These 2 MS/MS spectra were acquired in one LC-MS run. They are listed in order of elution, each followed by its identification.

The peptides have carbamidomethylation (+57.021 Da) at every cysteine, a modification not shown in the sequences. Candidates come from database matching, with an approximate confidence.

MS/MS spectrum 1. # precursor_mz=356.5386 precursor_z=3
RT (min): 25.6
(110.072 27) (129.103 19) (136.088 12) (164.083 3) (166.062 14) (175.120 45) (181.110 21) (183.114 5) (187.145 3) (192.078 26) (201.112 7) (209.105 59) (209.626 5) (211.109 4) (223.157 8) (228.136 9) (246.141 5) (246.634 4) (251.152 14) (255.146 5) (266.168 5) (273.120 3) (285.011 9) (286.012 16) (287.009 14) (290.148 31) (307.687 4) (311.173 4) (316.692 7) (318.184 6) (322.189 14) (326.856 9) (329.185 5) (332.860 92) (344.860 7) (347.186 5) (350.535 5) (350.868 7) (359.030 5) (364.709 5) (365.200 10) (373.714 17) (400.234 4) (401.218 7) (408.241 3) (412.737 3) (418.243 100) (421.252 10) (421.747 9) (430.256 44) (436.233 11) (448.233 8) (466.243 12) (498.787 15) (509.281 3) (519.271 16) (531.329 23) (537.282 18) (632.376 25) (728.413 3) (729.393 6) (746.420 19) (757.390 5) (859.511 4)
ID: AHLNTLKDR (very high)
Fragment ions:
- imm H, 110.072
- y1, 175.120
- a2, 181.110
- y3-NH3²⁺, 201.112
- b2, 209.105
- y3²⁺, 209.626
- int HL-CO, 223.157
- int LN, 228.136
- int HL, 251.152
- y4²⁺, 266.168
- y2-NH3, 273.120
- y2, 290.148
- y5-H2O²⁺, 307.687
- int LNT-H2O, 311.173
- y5²⁺, 316.692
- b3, 322.189
- int LNT, 329.185
- y8³⁺, 332.860
- p-H2O³⁺, 350.535
- p-H2O³⁺ iso1, 350.868
- y6-H2O²⁺, 364.709
- y6-NH3²⁺, 365.200
- y6²⁺, 373.714
- y3-H2O, 400.234
- y3-NH3, 401.218
- a4, 408.241
- y3, 418.243
- y7-H2O²⁺, 421.252
- y7-NH3²⁺, 421.747
- y7²⁺, 430.256
- b4, 436.233
- int HLNT, 466.243
- y8²⁺, 498.787
- b5-H2O, 519.271
- y4, 531.329
- b5, 537.282
- y5, 632.376
- y6-H2O, 728.413
- y6-NH3, 729.393
- y6, 746.420
- y7, 859.511

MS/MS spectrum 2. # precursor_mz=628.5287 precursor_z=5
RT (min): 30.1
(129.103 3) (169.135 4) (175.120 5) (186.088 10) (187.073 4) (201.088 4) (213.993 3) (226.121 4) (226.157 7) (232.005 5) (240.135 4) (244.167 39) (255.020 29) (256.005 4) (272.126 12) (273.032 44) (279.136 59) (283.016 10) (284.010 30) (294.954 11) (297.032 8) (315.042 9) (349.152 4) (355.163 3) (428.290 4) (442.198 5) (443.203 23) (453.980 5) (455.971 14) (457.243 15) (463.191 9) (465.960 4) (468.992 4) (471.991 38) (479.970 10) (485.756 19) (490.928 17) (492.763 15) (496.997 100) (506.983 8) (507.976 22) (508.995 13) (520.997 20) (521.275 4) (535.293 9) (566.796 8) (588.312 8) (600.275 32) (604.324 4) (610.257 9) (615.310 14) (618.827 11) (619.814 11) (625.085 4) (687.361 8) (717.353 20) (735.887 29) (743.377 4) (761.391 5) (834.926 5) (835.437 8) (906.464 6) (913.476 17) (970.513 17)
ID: PPQRPQGNPQEVSGPVPHGSAHLQEKNPR (high)
Fragment ions:
- y1, 175.120
- y13³⁺, 490.928
- y17³⁺, 604.324
- b11²⁺, 615.310
- y11²⁺, 618.827
- y12²⁺, 687.361
- y13²⁺, 735.887
- b16²⁺, 834.926

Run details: Material from Homo sapiens was analysed. Fragmentation was carried out by HCD.